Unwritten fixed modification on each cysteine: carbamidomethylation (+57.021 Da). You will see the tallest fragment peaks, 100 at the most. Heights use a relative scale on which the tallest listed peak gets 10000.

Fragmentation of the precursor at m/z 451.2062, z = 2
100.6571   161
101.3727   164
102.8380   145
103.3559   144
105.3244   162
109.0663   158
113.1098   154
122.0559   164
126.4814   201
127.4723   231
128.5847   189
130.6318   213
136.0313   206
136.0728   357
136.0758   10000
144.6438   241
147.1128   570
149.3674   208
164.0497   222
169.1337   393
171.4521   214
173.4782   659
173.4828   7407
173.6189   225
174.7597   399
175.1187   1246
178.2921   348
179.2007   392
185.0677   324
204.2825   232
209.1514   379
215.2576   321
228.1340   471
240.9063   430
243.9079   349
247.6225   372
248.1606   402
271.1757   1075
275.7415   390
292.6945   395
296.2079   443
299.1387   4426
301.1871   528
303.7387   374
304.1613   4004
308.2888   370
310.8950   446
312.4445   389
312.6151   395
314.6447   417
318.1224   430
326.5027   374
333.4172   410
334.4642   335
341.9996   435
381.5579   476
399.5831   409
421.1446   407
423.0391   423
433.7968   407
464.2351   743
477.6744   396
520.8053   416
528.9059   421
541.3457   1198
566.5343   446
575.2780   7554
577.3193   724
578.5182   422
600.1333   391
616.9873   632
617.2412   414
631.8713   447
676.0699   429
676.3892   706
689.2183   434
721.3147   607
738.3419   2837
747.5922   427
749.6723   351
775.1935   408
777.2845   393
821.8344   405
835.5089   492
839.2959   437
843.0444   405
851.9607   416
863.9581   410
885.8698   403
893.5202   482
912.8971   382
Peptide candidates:
1. YYGVDER (probable)
Theoretical neutral mass: 900.3977 Da
Precursor mass error: +0.1 ppm
Explained intensity: 43%
Bond coverage: 4 of 6
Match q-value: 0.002
Fragment ions:
- Imm-Y, 136.0758
- y1, 175.1187
- a2, 299.1387
- y2, 304.1613
- y5, 575.2780
- y6-NH3, 721.3147
- y6, 738.3419

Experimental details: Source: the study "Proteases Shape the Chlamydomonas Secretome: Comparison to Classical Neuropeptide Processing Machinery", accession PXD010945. Origin (species): Chlamydomonas reinhardtii. Sample conditions: material: soluble secretome of mating gametes; extract: SDS-PAGE gel slice, tryptic digest. Digestion protease: trypsin. Instrument = Orbitrap Fusion; fragmentation = HCD.